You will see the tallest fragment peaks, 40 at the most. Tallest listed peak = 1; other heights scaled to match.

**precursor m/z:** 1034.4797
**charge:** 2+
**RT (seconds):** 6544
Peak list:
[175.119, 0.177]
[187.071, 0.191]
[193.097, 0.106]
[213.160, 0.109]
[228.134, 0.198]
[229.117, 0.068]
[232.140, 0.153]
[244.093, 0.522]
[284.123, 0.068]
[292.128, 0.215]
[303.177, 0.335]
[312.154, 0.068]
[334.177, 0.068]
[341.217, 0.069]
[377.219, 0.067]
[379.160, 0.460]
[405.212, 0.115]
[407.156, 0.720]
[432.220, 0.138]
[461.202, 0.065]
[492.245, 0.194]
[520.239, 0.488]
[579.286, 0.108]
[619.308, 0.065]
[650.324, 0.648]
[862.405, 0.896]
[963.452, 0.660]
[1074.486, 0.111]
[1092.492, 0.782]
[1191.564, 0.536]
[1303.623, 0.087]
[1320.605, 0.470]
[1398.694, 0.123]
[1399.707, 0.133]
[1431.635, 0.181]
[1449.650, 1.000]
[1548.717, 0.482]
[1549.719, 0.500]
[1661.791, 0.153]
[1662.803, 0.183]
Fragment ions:
mz,ion
175.119,y1+ +R
232.140,y2+ +G
303.177,y3+ +A
432.220,y4+ +E
579.286,y5+ +F
650.324,y6+ +A
862.405,y8+ +PD
963.452,y9+ +T
1092.492,y10+ +E
1191.564,y11+ +V
1320.605,y12+ +E
1449.650,y13+ +E
1548.717,y14+ +V
1661.791,y15+ +L
187.071,b2+ +DA
244.093,b3+ +G
407.156,b4+ +Y
520.239,b5+ +L
619.308,b6+ +V
1074.486,y10-H2O+
1431.635,y13-H2O+
379.160,a4+
492.245,a5+
213.160,LV internal
229.117,VE internal
284.123,PDA internal
292.128,AGY internal
334.177,GYL internal
405.212,AGYL internal
1549.719,y14+ iso1
1662.803,y15+ iso1
Likeliest peptide: DAGYLVEEVETPDAFEAGR
Estimated confidence: 99%
Other candidates: none found
Precursor error: +0.8 ppm
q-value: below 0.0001
Measured neutral mass: 2066.945 Da

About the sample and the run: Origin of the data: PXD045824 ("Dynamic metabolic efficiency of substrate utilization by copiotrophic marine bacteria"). The study covers Alteromonas macleodii and Ruegeria pomeroyi DSS-3. The digest was prepared with trypsin. Which instrument? Orbitrap Fusion.